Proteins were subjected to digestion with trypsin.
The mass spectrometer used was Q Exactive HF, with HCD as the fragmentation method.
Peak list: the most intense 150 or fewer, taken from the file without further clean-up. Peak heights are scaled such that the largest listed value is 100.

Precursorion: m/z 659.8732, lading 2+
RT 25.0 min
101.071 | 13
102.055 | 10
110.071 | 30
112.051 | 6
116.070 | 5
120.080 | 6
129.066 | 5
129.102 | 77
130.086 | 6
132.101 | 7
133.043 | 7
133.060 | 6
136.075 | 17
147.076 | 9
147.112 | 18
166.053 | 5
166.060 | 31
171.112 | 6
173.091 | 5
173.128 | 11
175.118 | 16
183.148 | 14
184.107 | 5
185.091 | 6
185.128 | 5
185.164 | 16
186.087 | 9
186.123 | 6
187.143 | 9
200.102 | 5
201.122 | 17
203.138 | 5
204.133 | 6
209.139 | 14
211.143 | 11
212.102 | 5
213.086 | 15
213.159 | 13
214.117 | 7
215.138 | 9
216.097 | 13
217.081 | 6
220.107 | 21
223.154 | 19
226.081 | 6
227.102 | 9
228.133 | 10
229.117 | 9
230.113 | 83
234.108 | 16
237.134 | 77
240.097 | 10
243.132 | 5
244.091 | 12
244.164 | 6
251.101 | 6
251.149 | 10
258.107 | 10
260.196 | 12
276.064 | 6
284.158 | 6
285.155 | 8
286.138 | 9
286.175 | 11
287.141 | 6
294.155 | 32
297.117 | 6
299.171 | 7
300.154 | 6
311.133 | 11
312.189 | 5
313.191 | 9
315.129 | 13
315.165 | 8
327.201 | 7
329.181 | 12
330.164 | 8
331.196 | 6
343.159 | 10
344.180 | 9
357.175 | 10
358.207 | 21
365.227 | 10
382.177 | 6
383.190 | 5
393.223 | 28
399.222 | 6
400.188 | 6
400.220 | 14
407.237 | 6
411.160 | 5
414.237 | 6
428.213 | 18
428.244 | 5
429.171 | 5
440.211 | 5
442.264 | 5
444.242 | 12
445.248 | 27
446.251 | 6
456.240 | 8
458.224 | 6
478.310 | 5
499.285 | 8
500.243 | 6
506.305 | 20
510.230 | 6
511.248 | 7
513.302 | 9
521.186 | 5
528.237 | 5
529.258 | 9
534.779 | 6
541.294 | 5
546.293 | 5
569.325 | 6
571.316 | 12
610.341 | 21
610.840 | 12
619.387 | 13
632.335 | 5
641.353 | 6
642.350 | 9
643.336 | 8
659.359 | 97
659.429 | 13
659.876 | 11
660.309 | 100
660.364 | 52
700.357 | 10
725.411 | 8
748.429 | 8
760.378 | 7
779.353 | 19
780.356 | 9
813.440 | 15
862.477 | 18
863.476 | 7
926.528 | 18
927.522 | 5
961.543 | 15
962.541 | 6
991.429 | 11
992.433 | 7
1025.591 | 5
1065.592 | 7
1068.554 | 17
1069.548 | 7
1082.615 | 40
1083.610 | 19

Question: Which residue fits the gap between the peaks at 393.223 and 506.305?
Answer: The residue mass of leucine or isoleucine (L/I) is 113.084, which matches the gap of 113.082.

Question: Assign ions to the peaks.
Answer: y1+ +N 133.060; y2+ +P 230.113; y3+ +K 358.207; y6+ +GGV 571.316; y7+ +E 700.357; y8+ +L 813.440; y9+ +I 926.528; y10+ +V 1025.591; y10++ 513.302; y11+ +G 1082.615; y12++ +H 610.341; b2+ +VH 237.134; b3+ +G 294.155; b4+ +V 393.223; b5+ +I 506.305; b6+ +L 619.387; b7+ +E 748.429; b9+ +GG 862.477; b10+ +V 961.543; y2-H2O+ 212.102; y2-NH3+ 213.086; y11-NH3+ 1065.592; a2+ 209.139; a4+ 365.227; a5+ 478.310; precursor++ 659.876; GGV internal 214.117; EGG-H2O internal 226.081; EGG internal 244.091; LEG internal 300.154; EGGV internal 343.159; LEGG internal 357.175; HGVI internal 407.237; imm(E) 102.055; imm(H) 110.071; y12++ M+1 610.840; b9+ M+1 863.476; b10+ M+1 962.541; y11+ M+1 1083.610

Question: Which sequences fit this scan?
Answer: {"VHGVILEGGVKPN": "99%"}

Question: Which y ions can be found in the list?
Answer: y1, y2, y3, y6, y7, y8, y9, y10, y11 and y12.

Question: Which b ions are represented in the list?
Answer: b2, b3, b4, b5, b6, b7, b9 and b10.